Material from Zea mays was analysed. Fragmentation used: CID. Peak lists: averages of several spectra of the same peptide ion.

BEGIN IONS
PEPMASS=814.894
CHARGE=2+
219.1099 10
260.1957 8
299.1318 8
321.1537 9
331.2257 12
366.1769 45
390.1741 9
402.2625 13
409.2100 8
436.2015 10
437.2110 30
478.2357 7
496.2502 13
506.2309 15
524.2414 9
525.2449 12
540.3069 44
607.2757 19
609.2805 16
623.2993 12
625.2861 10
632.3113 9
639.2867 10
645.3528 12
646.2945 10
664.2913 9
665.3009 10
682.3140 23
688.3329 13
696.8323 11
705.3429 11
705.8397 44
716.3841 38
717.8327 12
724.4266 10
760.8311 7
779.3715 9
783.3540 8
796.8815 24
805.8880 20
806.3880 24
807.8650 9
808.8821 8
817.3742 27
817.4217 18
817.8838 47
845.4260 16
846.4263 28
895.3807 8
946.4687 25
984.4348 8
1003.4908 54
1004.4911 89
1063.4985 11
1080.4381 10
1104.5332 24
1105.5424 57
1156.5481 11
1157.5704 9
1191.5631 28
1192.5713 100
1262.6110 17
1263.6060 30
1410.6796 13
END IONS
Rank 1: AFFASTGTEAN(deam)EAAIK 99%
Chemical formula: C72H109N17O26; Calculated mass: 1627.7730 Da; Explained intensity: 53%; Cleavages seen: 11 of 15; Order taken from the database: E9-E12, I15-K16
Assignments: b_2 219.1099; y_2 260.1957; y_3 331.2257; b_3 366.1769; y_4 402.2625; b_4 437.2110; a_5 496.2502; b_5-H2O 506.2309; b_5 524.2414; b_6-H2O 607.2757; y_13-H2O(2+) 623.2993; b_6 625.2861; y_13(2+) 632.3113; b_7-H2O 664.2913; b_7 682.3140; y_14-H2O(2+) 696.8323; y_14(2+) 705.8397; y_15(2+) 779.3715; b_8 783.3540; prec-H2O(2+) 805.8880; prec-NH3(2+) 806.3880; y_8 846.4263; y_10 1004.4911; b_11-H2O 1080.4381; y_11 1105.5424; y_12 1192.5713; y_13 1263.6060; y_14 1410.6796